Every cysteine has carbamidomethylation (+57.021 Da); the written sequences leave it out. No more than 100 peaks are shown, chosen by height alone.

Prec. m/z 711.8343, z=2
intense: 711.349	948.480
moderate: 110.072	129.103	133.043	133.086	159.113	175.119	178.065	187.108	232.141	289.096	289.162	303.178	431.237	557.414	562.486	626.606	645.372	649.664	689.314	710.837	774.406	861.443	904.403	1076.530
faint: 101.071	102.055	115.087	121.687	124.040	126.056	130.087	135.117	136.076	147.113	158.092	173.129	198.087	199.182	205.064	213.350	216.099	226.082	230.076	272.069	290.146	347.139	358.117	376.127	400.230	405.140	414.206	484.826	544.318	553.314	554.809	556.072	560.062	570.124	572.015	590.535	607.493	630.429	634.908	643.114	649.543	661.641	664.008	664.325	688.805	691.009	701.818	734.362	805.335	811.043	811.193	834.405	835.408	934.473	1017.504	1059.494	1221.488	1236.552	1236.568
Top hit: SVCQSSETLQAGR
Confidence: 99%
Runners-up: n/a
PTMs: only the fixed ones; Formula: C55H95N19O23S; Monoisotopic mass: 1421.6569 Da; Share of listed intensity explained: 39%; Species: Trypanosoma brucei
Fragment ions: y1 (175.12), y2 (232.14), y3 (303.18), y4 (431.24), y5 (544.32), y6 (645.37), y7 (774.41), y8 (861.44), y9 (948.48), y10 (1076.53), y11 (1236.57), b2 (187.11), b3 (347.14), y1-NH3 (158.09), y4-NH3 (414.21), a2 (159.11), internal-QS-H2O (198.09), internal-QS (216.10), internal-CQ (289.10), internal-CQS-H2O (358.12), internal-CQS (376.13), Imm-Q (101.07), Imm-E (102.06), Imm-C(cam) (133.04)

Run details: Species of origin: Trypanosoma brucei. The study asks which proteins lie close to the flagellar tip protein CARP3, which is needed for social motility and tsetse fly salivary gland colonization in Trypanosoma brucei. Conditions of this sample: material: cells; time: bloodstream form. The peptides result from digestion with trypsin. Mass spectrometer used: Q Exactive. The peak lists were processed by MaxQuant, which moves fragments of known charge to their 1+ m/z.